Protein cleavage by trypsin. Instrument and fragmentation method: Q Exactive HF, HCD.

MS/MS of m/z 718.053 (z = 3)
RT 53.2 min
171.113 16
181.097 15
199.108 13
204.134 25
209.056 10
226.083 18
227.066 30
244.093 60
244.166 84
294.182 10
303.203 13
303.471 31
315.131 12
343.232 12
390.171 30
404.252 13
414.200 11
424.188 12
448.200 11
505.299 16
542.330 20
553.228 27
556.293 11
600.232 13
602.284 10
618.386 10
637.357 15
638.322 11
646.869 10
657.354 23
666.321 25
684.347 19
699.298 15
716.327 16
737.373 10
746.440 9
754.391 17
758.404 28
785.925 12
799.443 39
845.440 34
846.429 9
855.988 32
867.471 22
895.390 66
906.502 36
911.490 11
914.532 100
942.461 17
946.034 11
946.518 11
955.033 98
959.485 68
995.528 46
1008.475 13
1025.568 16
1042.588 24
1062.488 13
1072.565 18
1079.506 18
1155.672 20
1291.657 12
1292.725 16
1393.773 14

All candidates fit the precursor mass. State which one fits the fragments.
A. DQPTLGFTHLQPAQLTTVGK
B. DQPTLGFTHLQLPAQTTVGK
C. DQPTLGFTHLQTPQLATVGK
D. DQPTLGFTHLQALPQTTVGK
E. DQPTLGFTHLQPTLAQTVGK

A
Matched b and y ion counts: 17 for A, 15 for B, 14 for C, 15 for D and 14 for E.

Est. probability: 99%
Marked peaks: int LG (171.113); int PT-H2O (181.097); int PT (199.108); y2 (204.134); b2-H2O (226.083); b2-NH3 (227.066); b2 (244.093); y3 (303.203); y4 (404.252); b4-H2O (424.188); y5 (505.299); y6 (618.386); y12(2+) (646.869); y7 (746.440); y15(2+) (799.443); y16(2+) (855.988); y17(2+) (906.502); y9 (914.532); y18-H2O(2+) (946.034); y18-NH3(2+) (946.518); y18(2+) (955.033); y10-NH3 (1025.568); y10 (1042.588); y11 (1155.672); y12 (1292.725); y13 (1393.773)
Probable co-eluting peptide: LEM[Oxidation]YINDLAINSTDGAAVPK (3+), giving y2 (244.166); y3 (343.232); b3 (390.171); y6 (542.330); y7 (657.354); b5 (666.321); y8 (758.404); y9 (845.440); b7 (895.390); y10 (959.485); b8 (1008.475); y11 (1072.565); b9 (1079.506)